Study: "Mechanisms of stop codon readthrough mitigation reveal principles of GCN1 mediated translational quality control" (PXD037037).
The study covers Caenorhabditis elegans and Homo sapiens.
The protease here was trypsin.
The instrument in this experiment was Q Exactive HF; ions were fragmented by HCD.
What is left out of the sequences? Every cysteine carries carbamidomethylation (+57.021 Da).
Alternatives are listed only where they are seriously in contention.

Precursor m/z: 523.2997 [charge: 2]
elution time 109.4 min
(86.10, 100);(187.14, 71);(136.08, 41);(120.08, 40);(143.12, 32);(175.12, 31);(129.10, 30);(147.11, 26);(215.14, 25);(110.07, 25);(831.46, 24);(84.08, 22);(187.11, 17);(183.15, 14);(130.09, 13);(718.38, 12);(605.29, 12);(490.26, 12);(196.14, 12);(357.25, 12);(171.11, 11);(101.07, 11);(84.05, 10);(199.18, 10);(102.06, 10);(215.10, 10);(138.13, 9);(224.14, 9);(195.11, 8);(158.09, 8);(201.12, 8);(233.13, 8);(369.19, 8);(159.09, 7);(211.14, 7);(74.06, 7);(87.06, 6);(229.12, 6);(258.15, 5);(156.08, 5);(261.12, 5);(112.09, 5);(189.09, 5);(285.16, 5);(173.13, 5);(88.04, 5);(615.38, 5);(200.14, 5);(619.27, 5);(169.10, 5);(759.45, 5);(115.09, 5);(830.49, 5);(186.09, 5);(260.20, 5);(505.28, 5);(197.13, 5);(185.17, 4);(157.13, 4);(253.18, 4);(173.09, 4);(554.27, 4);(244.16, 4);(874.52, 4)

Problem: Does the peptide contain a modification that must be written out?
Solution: No modifications to list.

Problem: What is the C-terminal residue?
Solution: The residue is arginine (R).

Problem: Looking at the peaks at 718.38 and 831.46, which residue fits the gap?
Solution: gap=113.08; residue=leucine or isoleucine (L/I); residue mass=113.08

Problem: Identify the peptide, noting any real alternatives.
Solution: TILLDSLDR [very high]

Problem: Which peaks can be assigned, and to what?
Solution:
y1	175.12
y4	490.26
y5	605.29
y6	718.38
y7	831.46
b2	215.14
y1-NH3	158.09
b2-H2O	197.13
a1	74.06
a2	187.14
imm(L/I)	86.10
imm(D)	88.04
imm(R-NH3)	112.09

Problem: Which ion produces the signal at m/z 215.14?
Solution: Assignment for m/z 215.14: b2, i.e. the first 2 residues (TI), charge 1+.

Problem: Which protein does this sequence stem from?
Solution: Monensin-resistant homolog 2 (mon-2, Q19338, Caenorhabditis elegans), residues 458 to 466.

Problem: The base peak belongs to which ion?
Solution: m/z 86.10 is assigned as imm(L/I), that is, the immonium ion of leucine or isoleucine.

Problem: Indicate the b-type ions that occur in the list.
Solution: b2.